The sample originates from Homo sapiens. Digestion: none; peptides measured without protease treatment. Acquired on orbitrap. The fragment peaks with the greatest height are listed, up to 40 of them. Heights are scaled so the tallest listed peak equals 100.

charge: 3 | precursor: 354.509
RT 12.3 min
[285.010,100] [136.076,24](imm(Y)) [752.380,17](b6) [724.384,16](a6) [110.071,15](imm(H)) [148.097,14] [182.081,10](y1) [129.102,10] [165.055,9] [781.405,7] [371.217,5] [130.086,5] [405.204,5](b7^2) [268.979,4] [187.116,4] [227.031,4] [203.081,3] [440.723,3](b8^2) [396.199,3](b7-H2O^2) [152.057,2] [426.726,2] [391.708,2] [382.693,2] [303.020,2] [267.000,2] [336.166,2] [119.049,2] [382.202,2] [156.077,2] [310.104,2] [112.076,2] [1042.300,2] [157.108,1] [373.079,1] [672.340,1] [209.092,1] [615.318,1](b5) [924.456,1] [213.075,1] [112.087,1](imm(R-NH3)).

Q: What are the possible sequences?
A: RQKSDHGAY (99%)

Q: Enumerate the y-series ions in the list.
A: y1.